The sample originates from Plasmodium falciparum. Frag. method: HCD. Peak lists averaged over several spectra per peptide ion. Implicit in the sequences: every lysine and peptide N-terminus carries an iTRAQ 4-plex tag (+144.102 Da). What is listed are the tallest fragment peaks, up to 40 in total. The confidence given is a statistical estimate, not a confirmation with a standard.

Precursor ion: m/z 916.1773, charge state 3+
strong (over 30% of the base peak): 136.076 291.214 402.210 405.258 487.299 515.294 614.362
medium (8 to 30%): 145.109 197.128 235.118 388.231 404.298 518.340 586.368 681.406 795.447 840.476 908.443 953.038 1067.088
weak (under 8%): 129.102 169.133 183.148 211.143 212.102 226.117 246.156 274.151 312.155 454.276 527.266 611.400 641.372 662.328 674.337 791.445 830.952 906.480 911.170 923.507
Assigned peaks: 291.214 [y1]; 405.258 [y2]; 518.340 [y3]; 681.406 [y4]; 795.447 [y5]; 923.507 [y6]; 840.476 [y11 2+]; 953.038 [y13 2+]; 1067.088 [y15 2+]; 274.151 [b1]; 402.210 [b2]; 515.294 [b3]; 614.362 [b4]; 791.445 [b11 2+]; 388.231 [y2-NH3]; 906.480 [y6-NH3]; 246.156 [a1]; 487.299 [a3]; 586.368 [a4]; 169.133 [internal VP-CO]; 197.128 [internal VP]; 226.117 [internal PQ]; 611.400 [internal PQLK]; 136.076 [imm. Y]; 145.109 [whole tag]
Peptide call: EQLVPMPQLKEEIQNYINK (confidence 99%)
PTMs: only the fixed ones | Formula: C115[13C]9H204N29[15N]3O35S | Share of listed intensity explained: 85% | Backbone bonds with an ion: 13 of 18 | Stretches of unproven order: P5-M6, P7-Q8, L9-E11, E12-I13